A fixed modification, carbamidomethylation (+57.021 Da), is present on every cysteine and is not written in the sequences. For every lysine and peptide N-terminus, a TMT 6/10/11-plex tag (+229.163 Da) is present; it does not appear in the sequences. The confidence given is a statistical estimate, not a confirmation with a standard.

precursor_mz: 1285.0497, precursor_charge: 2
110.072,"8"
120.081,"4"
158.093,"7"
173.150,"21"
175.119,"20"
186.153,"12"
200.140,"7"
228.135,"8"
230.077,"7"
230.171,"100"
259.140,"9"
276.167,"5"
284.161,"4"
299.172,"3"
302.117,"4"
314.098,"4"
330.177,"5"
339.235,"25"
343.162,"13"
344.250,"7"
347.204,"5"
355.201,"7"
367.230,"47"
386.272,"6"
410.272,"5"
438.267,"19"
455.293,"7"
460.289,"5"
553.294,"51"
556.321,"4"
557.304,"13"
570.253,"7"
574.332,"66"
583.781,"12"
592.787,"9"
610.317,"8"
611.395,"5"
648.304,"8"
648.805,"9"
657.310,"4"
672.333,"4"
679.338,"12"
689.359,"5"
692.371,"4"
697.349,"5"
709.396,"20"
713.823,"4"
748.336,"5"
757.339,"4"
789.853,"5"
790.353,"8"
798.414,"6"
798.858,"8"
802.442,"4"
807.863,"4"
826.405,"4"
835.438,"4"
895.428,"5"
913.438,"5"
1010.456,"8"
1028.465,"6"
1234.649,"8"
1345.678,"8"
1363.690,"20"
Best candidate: HADGSFS[+79.9663]DEMS[+79.9663]TILDNLATR
Confidence in the match: about even
Other possibilities: HADGSFS[+79.9663]DEMST[+79.9663]ILDNLATR, less likely; HADGS[+79.9663]FS[+79.9663]DEMSTILDNLATR, less likely; HADGS[+79.9663]FSDEMS[+79.9663]TILDNLATR, less likely
Same sequence; the site is what is uncertain.
Observed mass: 2568.085 Da
Ion assignments under the best match:
110.072 → Imm-H
120.081 → Imm-F
158.093 → y1-17
175.119 → y1
200.140 → int. NL-28
228.135 → int. NL
230.077 → int. DN
230.171 → cleaved tag
259.140 → y2-17
276.167 → y2
299.172 → int. NLA
330.177 → y3-17
339.235 → a1
343.162 → int. LDN
347.204 → y3
367.230 → b1
410.272 → a2
438.267 → b2
460.289 → y4
553.294 → b3
556.321 → y5-18
557.304 → y5-17
574.332 → y5
583.781 → y10-17^2
610.317 → b4
648.805 → y11-18^2
672.333 → y6-17
679.338 → b5-18
689.359 → y6
697.349 → b5
713.823 → y12-17^2
802.442 → y7
826.405 → b6-18
913.438 → b7-98
1028.465 → b8-98
1345.678 → y12-98

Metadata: Sample source (organism): Mus musculus. Sample details: strain: C57BL/6J; material: pancreatic islets.